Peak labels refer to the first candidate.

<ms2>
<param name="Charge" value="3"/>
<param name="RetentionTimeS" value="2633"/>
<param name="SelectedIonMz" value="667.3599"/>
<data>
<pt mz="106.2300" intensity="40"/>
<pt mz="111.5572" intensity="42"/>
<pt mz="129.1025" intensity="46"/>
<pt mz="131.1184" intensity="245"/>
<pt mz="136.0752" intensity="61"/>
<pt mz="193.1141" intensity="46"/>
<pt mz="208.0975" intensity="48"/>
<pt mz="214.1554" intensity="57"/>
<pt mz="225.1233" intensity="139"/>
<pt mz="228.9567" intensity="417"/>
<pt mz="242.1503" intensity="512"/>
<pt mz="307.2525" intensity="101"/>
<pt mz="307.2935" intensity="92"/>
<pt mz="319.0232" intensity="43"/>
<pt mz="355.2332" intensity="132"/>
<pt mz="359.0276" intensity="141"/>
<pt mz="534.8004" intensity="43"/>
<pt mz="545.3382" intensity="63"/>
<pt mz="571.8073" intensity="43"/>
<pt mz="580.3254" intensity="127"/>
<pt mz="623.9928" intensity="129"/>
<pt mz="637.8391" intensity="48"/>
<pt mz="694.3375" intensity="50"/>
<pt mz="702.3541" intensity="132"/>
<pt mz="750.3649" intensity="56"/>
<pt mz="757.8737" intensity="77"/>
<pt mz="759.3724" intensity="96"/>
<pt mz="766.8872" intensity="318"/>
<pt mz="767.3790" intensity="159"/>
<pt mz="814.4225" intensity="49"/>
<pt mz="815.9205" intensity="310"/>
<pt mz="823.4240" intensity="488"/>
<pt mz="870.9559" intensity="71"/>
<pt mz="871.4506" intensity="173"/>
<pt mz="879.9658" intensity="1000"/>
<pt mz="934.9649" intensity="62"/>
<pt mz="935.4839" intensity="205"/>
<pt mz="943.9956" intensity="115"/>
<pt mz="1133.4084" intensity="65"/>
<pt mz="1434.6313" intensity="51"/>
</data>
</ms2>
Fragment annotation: {"545.3382": "y4", "580.3254": "y9++", "637.8391": "y10++ +D", "702.3541": "y11++ +E", "766.8872": "y12++ +E", "823.4240": "y13++ +L", "879.9658": "y14++ +L", "943.9956": "y15++ +Q", "242.1503": "b2 +IQ", "355.2332": "b3 +L", "129.1025": "y1-H2O", "571.8073": "y9-NH3++", "757.8737": "y12-H2O++", "814.4225": "y13-H2O++", "871.4506": "y14-NH3++", "935.4839": "y15-NH3++", "225.1233": "b2-NH3", "214.1554": "a2"}
Proposed peptides: {"IQLLEEDLERSEERLK": "very high, 99%"}
Molecular formula: C85H146N24O31
Precursor error: -0.4 ppm
Share of listed intensity explained: 61%
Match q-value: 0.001
Neutral mass: 1999.058 Da

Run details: Sample source (organism): Ixodes ricinus. The study asks whether mouse blood proteins taken up by Ixodes ricinus larvae persist through moulting into nymphs and during later starvation, which is relevant to alpha-Gal sensitisation by ticks. Larvae were fed on mice and moulted into nymphs, and pooled nymphs were analysed at 0, 10 and 20 weeks of starvation. Unfed larvae served as the negative control. The sample: material: whole tick protein extract (pooled ticks). Cleavage enzyme: trypsin. The instrument was Q Exactive HF, and the fragmentation method was HCD.